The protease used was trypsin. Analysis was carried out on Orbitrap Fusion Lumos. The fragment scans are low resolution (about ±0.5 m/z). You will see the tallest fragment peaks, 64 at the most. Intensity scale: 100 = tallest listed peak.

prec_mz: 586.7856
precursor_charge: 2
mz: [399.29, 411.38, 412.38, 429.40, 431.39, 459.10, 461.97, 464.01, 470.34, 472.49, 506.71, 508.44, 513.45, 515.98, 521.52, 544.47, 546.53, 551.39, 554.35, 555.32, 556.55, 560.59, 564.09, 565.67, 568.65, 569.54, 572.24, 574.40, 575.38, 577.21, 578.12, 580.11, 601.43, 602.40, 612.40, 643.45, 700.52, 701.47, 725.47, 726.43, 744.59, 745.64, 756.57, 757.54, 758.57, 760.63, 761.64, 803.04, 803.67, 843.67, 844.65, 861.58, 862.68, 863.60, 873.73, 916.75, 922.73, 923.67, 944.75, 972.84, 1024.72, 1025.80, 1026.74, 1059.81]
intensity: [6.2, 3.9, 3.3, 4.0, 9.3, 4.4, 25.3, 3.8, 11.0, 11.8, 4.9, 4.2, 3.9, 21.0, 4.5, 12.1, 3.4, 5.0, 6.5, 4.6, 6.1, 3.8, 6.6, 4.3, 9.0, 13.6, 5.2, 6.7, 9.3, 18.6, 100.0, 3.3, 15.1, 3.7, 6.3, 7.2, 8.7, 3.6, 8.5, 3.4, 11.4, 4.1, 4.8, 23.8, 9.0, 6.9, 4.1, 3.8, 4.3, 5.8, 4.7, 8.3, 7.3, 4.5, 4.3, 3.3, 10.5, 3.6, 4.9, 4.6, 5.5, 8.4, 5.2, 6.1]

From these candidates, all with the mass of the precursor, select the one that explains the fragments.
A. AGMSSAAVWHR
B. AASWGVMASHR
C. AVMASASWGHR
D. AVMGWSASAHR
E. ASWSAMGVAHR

The answer is B. Number of matched b and y ions: 2 for A, 10 for B, 3 for C, 3 for D and 2 for E.

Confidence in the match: almost certain
Matched peaks: 470.34 (y(4)) | 472.49 (y(8)++) | 515.98 (y(9)++) | 554.35 (b(6)-H2O) | 578.12 (p-H2O++) | 601.43 (y(5)) | 602.40 (y(5) 13C) | 700.52 (y(6)) | 701.47 (y(6) 13C) | 756.57 (b(8)-H2O) | 757.54 (y(7)) | 758.57 (y(7) 13C) | 861.58 (b(9))